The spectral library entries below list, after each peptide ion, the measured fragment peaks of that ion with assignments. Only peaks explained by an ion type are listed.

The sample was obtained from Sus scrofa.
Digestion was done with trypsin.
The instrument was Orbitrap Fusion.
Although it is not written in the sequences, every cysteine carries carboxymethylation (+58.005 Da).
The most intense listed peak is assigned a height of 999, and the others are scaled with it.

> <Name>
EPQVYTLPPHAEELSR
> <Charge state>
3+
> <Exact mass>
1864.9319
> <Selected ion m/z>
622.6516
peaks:
175.118 (15) y(1)
187.143 (22) internal-TL-CO
199.108 (18) a(2)
200.139 (40) internal-QV-CO
209.091 (24) b(2)-H2O
215.138 (13) internal-TL
226.118 (19) internal-PQ
228.135 (14) internal-QV
247.107 (27) internal-YT-H2O
265.119 (23) internal-YT
337.150 (413) b(3)-H2O
346.175 (15) internal-VYT-H2O
364.188 (24) internal-VYT
421.212 (126) y(7)²⁺
436.219 (118) b(4)-H2O
469.738 (67) y(8)²⁺
509.261 (17) y(9)-H2O²⁺
518.265 (999) y(9)²⁺
573.283 (50) b(10)-NH3²⁺
574.805 (67) y(10)²⁺
579.637 (28) y(15)³⁺
579.972 (33) y(15)³⁺ 13C
599.283 (24) b(5)-H2O
625.330 (41) y(11)²⁺
633.319 (31) y(5)
697.856 (37) y(12)-H2O²⁺
700.327 (20) b(6)-H2O
704.357 (67) y(6)
706.862 (187) y(12)²⁺
756.394 (26) y(13)²⁺
756.895 (38) y(13)²⁺ 13C
841.417 (52) y(7)
938.468 (145) y(8)
1035.520 (272) y(9)
1148.595 (19) y(10)
Reliability: 0.99

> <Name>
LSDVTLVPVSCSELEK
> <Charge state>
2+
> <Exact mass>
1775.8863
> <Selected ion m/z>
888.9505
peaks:
197.129 (18) internal-VP
296.197 (35) internal-VPV
298.140 (42) b(3)-H2O
314.208 (27) internal-VTL
316.151 (115) b(3)
387.224 (51) a(4)
415.221 (43) b(4)
488.272 (19) a(5)
498.258 (107) b(5)-H2O
516.268 (76) b(5)
601.358 (23) a(6)
605.312 (19) y(5)
611.342 (107) b(6)-H2O
629.353 (97) b(6)
661.252 (32) internal-PVSCSE
710.406 (50) b(7)-H2O
728.418 (51) b(7)
853.361 (57) y(7)
952.435 (18) y(8)
1031.470 (24) y(9)-H2O
1049.484 (999) y(9)
1148.552 (209) y(10)
1261.641 (87) y(11)
1362.688 (95) y(12)
Reliability: 0.99